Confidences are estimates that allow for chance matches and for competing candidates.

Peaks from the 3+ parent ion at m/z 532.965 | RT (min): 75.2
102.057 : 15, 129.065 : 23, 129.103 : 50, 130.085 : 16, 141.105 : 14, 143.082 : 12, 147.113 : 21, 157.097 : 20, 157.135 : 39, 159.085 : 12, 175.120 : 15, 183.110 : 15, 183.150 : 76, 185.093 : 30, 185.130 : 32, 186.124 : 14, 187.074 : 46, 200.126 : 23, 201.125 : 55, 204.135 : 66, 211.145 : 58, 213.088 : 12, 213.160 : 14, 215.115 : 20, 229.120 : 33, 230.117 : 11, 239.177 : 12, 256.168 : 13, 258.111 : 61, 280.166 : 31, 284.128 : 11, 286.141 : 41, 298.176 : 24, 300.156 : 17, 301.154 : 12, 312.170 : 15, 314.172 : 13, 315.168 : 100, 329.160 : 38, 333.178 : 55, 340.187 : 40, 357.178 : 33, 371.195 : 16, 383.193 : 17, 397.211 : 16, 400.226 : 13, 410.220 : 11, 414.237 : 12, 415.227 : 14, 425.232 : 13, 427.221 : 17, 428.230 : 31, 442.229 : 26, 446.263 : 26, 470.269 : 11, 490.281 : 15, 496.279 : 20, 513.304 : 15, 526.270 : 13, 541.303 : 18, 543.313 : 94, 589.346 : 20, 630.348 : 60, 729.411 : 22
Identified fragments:
- immonium E, 102.06
- y1-H2O, 129.10
- y1-NH3, 130.09
- y1, 147.11
- a2, 157.14
- b2, 185.13
- y2-H2O, 186.12
- y2, 204.14
- b3, 256.17
- internal-AGE, 258.11
- internal-SPL-H2O, 280.17
- internal-GEV, 286.14
- internal-SPL, 298.18
- internal-LEG, 300.16
- internal-VVD, 314.17
- y3-H2O, 315.17
- y3, 333.18
- internal-PLE, 340.19
- internal-AGEV, 357.18
- internal-PLEG, 397.21
- a5, 414.24
- internal-SPLE, 427.22
- b5, 442.23
- y4, 446.26
- y9-H2O++, 470.27
- a6, 513.30
- b6, 541.30
- y5, 543.31
- y6, 630.35
- y7, 729.41
Proposed peptide: LAAGEVVDIVSPLEGK
Reliability: 99%
Modified residues: none
Formula: C71H121N17O24
Monoisotopic mass: 1595.8770 Da
Backbone bonds with an ion: 11 of 15
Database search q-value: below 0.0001
Protein match: PTS system mannose-specific EIIBCA component (ptsM, Q46072)
Protein's organism: Corynebacterium glutamicum
Order not shown by the fragments: L1-A2, G4-E5, V7-I9

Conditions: Sample origin: Corynebacterium glutamicum ATCC 13032. The study examines how the soil bacterium Corynebacterium glutamicum adjusts its proteome to iron limitation during growth in glucose minimal medium. Wild-type cells were grown with regular (36 µM) or low (1 µM) iron in biological triplicates, with technical replicates, and harvested in late exponential phase. They were analysed by shotgun nanoLC-MS/MS and SWATH-MS quantification. Recorded for this sample: strain: ATCC 13032; genotype: wild type; material: cells; medium: glucose minimal medium; time: late exponential phase; treatment: regular iron; dose: 36 µM iron. The proteins underwent trypsin digestion. The instrument used was TripleTOF 6600.